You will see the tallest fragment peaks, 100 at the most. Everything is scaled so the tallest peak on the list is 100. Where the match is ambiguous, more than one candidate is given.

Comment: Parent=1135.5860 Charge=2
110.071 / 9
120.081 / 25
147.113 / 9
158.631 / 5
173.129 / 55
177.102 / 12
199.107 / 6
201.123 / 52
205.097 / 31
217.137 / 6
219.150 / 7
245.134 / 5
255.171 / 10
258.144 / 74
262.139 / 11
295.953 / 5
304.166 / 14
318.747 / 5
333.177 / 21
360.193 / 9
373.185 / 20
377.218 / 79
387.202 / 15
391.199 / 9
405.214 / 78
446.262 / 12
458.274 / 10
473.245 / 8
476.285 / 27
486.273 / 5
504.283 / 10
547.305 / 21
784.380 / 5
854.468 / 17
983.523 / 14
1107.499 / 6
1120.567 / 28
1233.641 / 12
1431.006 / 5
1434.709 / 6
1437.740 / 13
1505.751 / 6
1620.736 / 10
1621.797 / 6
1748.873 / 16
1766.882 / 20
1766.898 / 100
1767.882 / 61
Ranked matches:
- SIGFVPTMGFLHEGHLTLADK - 0.99
PTMs: none | Formula: C104H160N26O29S | Backbone bonds with an ion: 14 of 20 | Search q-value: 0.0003 | Protein: Pantothenate synthetase (panC, P52998) | Location: 23-43 | Species: Bacillus subtilis | Precursor neutral mass: 2269.157 Da | Order not fixed by the main ion series: S1-I2, P6-M8, G9-F10, G14-L16
Assignments: {"y1 +K": 147.11, "y2 +D": 262.14, "y3 +A": 333.18, "y4 +L": 446.26, "y5 +T": 547.31, "y8 +GHL": 854.47, "y9 +E": 983.52, "y10 +H": 1120.57, "y11 +L": 1233.64, "y13 +GF": 1437.74, "y16 +PTM": 1766.88, "b2 +SI": 201.12, "b3 +G": 258.14, "b4 +F": 405.21, "b5 +V": 504.28, "y16-H2O": 1748.87, "b4-H2O": 387.20, "b5-H2O": 486.27, "a2": 173.13, "a4": 377.22, "a5": 476.29, "int GF-CO": 177.10, "int PT": 199.11, "int GF": 205.10, "int GFV": 304.17, "Imm-H": 110.07, "Imm-F": 120.08}

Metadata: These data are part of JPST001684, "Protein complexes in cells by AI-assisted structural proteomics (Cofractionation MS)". Biological source: Bacillus subtilis subsp. subtilis str. 168. Recorded for this sample: strain: 168. The digest was prepared with trypsin. Acquired on Q Exactive.